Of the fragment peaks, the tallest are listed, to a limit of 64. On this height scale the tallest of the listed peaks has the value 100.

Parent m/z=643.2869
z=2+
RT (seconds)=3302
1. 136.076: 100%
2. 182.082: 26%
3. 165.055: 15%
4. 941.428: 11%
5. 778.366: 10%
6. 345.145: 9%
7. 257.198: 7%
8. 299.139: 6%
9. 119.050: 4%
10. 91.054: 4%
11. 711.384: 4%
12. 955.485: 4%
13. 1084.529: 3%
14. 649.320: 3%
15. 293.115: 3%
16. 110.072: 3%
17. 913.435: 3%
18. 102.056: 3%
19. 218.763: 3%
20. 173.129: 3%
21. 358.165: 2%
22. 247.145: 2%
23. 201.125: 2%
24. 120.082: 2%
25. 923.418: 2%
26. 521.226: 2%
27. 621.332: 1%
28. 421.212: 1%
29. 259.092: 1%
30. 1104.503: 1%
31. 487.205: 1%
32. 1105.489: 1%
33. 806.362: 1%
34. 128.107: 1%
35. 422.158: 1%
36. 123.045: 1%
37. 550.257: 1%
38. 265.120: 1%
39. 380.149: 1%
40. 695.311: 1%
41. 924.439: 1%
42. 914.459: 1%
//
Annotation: [(102.056, "Imm-E"), (136.076, "Imm-Y"), (182.082, "y1"), (259.092, "internal EE"), (265.120, "internal YE-CO"), (293.115, "internal YE"), (345.145, "y2"), (358.165, "internal EEV"), (421.212, "b3"), (422.158, "internal YEE"), (487.205, "internal EEVE"), (521.226, "internal YEEV"), (550.257, "b4"), (649.320, "b5"), (778.366, "b6"), (913.435, "a7"), (923.418, "b7-H2O"), (941.428, "b7"), (1104.503, "b8")]
Top hit: KYEEVEYYY (confidence 99%)
Modifications: none | Molecular formula: C62H80N10O20 | Calculated monoisotopic mass: 1284.5550 Da | Precursor error: +3.3 ppm | Share of listed intensity explained: 72% | Bond coverage: 6 of 8 | Species: Homo sapiens

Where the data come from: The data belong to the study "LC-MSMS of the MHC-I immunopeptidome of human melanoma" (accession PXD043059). Species sampled: Homo sapiens. Enzyme: none (no digestion step). Measurements were performed with orbitrap as the instrument.